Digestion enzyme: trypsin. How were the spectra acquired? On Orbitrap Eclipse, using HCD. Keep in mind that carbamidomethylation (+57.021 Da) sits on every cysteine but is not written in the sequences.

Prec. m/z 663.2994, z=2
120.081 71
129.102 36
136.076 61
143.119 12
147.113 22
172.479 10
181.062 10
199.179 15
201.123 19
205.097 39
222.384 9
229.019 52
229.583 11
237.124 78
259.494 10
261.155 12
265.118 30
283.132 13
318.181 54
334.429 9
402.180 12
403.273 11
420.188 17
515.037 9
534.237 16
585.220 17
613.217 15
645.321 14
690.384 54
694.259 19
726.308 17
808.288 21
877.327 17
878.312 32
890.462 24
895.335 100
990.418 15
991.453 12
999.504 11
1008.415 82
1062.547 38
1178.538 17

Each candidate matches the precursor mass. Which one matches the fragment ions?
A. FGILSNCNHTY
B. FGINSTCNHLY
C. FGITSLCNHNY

The answer is A. b and y ions matched in the spectrum: 10 for A, 4 for B and 4 for C.

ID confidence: 99%
Explained peaks: 120.08: F immonium; 136.08: Y immonium; 201.12: int LS; 205.10: b(2); 265.12: y(2)-H2O; 283.13: y(2); 318.18: b(3); 402.18: y(3)-H2O; 420.19: y(3); 534.24: y(4); 694.26: y(5); 808.29: y(6); 877.33: y(7)-H2O; 878.31: y(7)-NH3; 895.34: y(7); 990.42: y(8)-H2O; 1008.42: y(8); 1178.54: y(10)